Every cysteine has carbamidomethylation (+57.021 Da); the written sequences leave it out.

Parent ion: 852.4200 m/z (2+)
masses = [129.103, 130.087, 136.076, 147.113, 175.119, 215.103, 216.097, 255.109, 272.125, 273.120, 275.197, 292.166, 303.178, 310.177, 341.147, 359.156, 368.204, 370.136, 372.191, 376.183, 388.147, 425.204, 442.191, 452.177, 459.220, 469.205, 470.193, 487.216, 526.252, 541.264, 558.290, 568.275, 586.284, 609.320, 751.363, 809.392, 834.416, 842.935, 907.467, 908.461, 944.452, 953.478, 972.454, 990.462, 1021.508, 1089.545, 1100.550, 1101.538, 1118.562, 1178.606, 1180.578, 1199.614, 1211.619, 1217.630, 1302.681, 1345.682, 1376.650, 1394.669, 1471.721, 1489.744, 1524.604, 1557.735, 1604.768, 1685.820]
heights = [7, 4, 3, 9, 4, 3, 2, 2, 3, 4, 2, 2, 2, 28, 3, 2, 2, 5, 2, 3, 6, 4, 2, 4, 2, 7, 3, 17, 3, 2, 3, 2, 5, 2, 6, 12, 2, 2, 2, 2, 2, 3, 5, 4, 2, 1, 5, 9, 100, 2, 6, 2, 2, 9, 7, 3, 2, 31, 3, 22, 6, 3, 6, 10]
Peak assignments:
147.113,y1
310.177,y2
425.204,y3
526.252,y4
751.363,y6
907.467,y7
1021.508,y8
1118.562,y9
1217.630,y10
609.320,y10++
1345.682,y11
1489.744,y13
1604.768,y14
215.103,b2
272.125,b3
359.156,b4
487.216,b5
586.284,b6
953.478,b9
1394.669,b13
1557.735,b14
129.103,y1-H2O
130.087,y1-NH3
292.166,y2-H2O
1100.550,y9-H2O
1101.538,y9-NH3
1199.614,y10-H2O
1471.721,y13-H2O
341.147,b4-H2O
469.205,b5-H2O
470.193,b5-NH3
568.275,b6-H2O
1376.650,b13-H2O
459.220,a5
558.290,a6
216.097,internal SQ
255.109,internal GSQ-H2O
273.120,internal GSQ
368.204,internal PNR
372.191,internal GSQV
388.147,internal DGSQ
442.191,internal PQTD
136.076,Imm-Y
Interpretation: VDGSQVPNRPQTDYK [99%]
PTMs: none
Monoisotopic mass: 1702.8275 Da
Error: -1.2 ppm
Matched intensity: 80%
Bonds covered: 13 of 14
Species: Streptomyces rimosus
Neutral mass: 1702.825 Da

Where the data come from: Species sampled: Streptomyces rimosus subsp. rimosus. Sample details: material: cells. Enzyme used for proteolysis: trypsin. Spectrometer: Q Exactive HF. Multiply charged fragments may be listed at their singly charged m/z, since the data were charge-deconvoluted.